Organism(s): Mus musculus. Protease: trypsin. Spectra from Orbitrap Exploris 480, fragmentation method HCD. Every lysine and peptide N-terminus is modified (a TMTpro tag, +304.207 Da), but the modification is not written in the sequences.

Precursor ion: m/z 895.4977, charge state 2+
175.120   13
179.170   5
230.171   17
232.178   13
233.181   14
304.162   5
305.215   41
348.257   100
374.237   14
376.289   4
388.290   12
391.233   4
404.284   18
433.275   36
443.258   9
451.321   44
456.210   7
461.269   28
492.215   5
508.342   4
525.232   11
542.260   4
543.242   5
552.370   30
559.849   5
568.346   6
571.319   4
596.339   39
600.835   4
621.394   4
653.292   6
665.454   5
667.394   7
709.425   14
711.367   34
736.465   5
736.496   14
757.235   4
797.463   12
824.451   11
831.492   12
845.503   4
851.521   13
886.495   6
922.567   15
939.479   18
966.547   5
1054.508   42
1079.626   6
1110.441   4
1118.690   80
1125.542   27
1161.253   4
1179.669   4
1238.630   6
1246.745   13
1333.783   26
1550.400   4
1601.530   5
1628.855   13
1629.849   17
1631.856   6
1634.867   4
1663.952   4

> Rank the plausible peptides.
QYDIDDAITK
Estimated probability: 0.99

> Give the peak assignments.
y1 451.321; b6 1054.508; intact tag 305.215; b2 596.339; b1 433.275; b3 711.367; y2 552.370; b7 1125.542; b5 939.479; y4 736.496; y5 851.521; b4 824.451; b8 1238.630; a2 568.346; parent-H2O^2+ 886.495; y7 1079.626; y6 966.547; y3 665.454